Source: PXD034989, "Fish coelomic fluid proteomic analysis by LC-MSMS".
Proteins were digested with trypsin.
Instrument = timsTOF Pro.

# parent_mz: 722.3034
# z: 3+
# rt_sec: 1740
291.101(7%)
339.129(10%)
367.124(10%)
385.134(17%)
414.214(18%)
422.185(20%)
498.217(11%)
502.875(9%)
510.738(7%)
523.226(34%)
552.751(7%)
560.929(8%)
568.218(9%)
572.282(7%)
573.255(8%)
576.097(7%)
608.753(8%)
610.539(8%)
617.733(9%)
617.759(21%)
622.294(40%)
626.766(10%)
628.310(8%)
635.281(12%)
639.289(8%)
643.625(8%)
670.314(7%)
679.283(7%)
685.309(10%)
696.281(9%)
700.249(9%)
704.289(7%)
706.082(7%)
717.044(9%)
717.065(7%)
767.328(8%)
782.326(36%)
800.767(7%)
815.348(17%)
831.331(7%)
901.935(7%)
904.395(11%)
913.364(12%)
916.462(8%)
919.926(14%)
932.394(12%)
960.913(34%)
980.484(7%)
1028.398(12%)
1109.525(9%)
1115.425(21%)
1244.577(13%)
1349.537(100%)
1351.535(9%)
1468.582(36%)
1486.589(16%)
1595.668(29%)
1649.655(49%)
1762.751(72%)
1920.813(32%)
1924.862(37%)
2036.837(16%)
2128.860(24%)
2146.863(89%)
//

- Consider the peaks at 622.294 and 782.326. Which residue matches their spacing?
  They sit 160.032 apart, and that matches cysteine (C) with carbamidomethylation (residue mass 160.031).

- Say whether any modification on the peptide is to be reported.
  Yes, this peptide carries carbamidomethylation on C13 and carbamidomethylation on C17.

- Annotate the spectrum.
  422.185: y3+ +SC[Carbamidomethyl]R | 523.226: y4+ +T | 622.294: y5+ +V | 782.326: y6+ +C[Carbamidomethyl] | 913.364: y7+ +M | 1028.398: y8+ +D | 1115.425: y9+ +S | 1349.537: y11+ +PH | 1486.589: y12+ +H | 1649.655: y13+ +Y | 1762.751: y14+ +I | 932.394: y15++ +T | 1920.813: y16+ +G | 960.913: y16++ | 679.283: b6+ | 626.766: b11++ | 617.733: y10-H2O++ | 1468.582: y12-H2O+ | 385.134: b4-H2O+ | 498.217: b5-H2O+ | 617.759: b11-H2O++ | 414.214: internal IYH | 568.218: internal PHSDM

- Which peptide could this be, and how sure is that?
    EDGTIYHPHSDMC[Carbamidomethyl]VTSC[Carbamidomethyl]R | 99%

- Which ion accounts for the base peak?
  m/z 1349.537, ion y11+, the last 11 residues (PHSDMCVTSCR), charge 1+.

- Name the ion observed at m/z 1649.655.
  m/z: 1649.655 | Ion: y13+ | Description: the last 13 residues (YHPHSDMCVTSCR), charge 1+

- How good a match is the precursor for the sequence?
  Expected m/z 722.2997; deviation +5.2 ppm.

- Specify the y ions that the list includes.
  y3, y4, y5, y6, y7, y8, y9, y11, y12, y13, y14, y15 and y16.